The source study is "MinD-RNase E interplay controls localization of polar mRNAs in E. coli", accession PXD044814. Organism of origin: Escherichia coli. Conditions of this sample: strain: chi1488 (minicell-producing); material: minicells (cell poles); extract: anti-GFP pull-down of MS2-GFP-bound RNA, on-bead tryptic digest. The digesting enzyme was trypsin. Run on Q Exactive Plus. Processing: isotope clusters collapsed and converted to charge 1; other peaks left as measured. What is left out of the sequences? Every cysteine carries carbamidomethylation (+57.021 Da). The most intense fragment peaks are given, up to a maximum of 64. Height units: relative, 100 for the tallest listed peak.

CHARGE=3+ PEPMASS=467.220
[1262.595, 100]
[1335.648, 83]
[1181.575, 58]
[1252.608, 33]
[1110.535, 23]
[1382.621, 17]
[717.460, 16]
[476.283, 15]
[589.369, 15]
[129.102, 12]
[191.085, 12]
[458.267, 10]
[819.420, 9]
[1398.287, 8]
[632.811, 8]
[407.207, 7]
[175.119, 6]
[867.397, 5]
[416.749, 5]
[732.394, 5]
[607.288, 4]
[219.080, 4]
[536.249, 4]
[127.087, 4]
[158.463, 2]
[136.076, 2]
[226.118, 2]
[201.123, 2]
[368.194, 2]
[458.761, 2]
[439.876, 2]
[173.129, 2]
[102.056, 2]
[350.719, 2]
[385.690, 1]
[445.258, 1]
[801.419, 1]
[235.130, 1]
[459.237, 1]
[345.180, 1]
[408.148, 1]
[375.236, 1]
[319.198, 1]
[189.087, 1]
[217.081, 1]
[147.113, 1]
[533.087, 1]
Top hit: M[Oxidation]AASRPYAETMR
Confidence: near certain, 99%
Next best: nothing close
PTMs: oxidation on M1; Molecular formula: C57H94N18O19S2; Monoisotopic mass: 1398.6384 Da; Matched intensity: 33%; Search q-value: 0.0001; Protein: ATP synthase gamma chain (atpG, P0ABA8); Position in protein: 39-50; Taxon: Escherichia coli
Matched peaks: y10 1181.575, y11 1252.608, y9 1110.535, a2 191.085, y3 407.207, y1 175.119, y7 867.397, y5 607.288, b2 219.080, y4 536.249, imm. Y 136.076, b3-CH4SO 226.118, imm. E 102.056